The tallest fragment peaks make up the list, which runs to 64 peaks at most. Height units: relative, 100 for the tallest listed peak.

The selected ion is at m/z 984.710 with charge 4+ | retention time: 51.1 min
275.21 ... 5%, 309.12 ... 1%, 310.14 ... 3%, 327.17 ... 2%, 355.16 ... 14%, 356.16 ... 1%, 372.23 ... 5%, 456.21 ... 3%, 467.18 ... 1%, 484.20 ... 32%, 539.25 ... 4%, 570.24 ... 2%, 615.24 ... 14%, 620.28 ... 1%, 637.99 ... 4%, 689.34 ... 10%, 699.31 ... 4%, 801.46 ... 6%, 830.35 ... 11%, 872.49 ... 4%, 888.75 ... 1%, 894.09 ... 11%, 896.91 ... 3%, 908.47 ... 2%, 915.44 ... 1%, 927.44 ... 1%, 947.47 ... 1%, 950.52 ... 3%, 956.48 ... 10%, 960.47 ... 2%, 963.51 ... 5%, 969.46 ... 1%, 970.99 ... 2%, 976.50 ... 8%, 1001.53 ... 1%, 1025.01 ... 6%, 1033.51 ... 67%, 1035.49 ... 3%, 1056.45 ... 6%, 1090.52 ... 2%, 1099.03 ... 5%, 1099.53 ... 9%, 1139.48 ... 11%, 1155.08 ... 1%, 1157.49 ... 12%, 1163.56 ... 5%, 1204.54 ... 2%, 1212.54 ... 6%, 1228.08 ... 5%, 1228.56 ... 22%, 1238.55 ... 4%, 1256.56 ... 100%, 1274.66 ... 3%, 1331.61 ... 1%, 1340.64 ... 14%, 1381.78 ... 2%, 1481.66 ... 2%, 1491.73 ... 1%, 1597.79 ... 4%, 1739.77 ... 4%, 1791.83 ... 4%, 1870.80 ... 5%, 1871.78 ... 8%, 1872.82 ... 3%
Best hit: [Gln->pyro-Glu]-QSQESRMPETVPQEEMPGPPLNSESGEEAPTGRDKK (prob. 90%)
Molecular formula: C162H259N47O63S2 | Calculated monoisotopic mass: 3934.7949 Da | Protein: DNA-directed RNA polymerase I subunit RPA34 (POLR1G, O15446) | Protein's organism: Homo sapiens | Precursor neutral mass: 3934.811 Da
Peaks accounted for:
275.21 ... 5% = y2, 309.12 ... 1% = b3-18, 310.14 ... 3% = ?, 327.17 ... 2% = internal APTG, 355.16 ... 14% = internal PQE, 356.16 ... 1% = ?, 372.23 ... 5% = y3-18, 456.21 ... 3% = ?, 467.18 ... 1% = ?, 484.20 ... 32% = internal PQEE, 539.25 ... 4% = ?, 570.24 ... 2% = b10-18^2, 615.24 ... 14% = internal PQEEM, 620.28 ... 1% = ?, 637.99 ... 4% = y18^3, 689.34 ... 10% = y20^3, 699.31 ... 4% = b6, 801.46 ... 6% = y7, 830.35 ... 11% = b7, 872.49 ... 4% = y8, 888.75 ... 1% = ?, 894.09 ... 11% = y25^3, 896.91 ... 3% = ?, 908.47 ... 2% = ?, 915.44 ... 1% = ?, 927.44 ... 1% = ?, 947.47 ... 1% = y18-18^2, 950.52 ... 3% = ?, 956.48 ... 10% = y18^2, 960.47 ... 2% = ?, 963.51 ... 5% = ?, 969.46 ... 1% = ?, 970.99 ... 2% = ?, 976.50 ... 8% = ?, 1001.53 ... 1% = y9, 1025.01 ... 6% = y20-17^2, 1033.51 ... 67% = y20^2, 1035.49 ... 3% = ?, 1056.45 ... 6% = b9, 1090.52 ... 2% = y21-17^2, 1099.03 ... 5% = y21^2, 1099.53 ... 9% = y21^2 13C, 1139.48 ... 11% = b10-18, 1155.08 ... 1% = ?, 1157.49 ... 12% = b10, 1163.56 ... 5% = y22^2, 1204.54 ... 2% = ?, 1212.54 ... 6% = ?, 1228.08 ... 5% = y23^2, 1228.56 ... 22% = a11, 1238.55 ... 4% = b11-18, 1256.56 ... 100% = b11, 1274.66 ... 3% = ?, 1331.61 ... 1% = b24^2, 1340.64 ... 14% = y25^2, 1381.78 ... 2% = ?, 1481.66 ... 2% = b13, 1491.73 ... 1% = ?, 1597.79 ... 4% = ?, 1739.77 ... 4% = b15, 1791.83 ... 4% = ?, 1870.80 ... 5% = b16, 1871.78 ... 8% = ?, 1872.82 ... 3% = ?

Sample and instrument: The biological material was derived from Homo sapiens. Conditions of this sample: strain: U2OS; treatment: hydroxyurea; time: 24 h; extract: His10-SUMO-2 conjugate purification (denaturing). The peptides result from digestion with trypsin. Fragmentation method: HCD.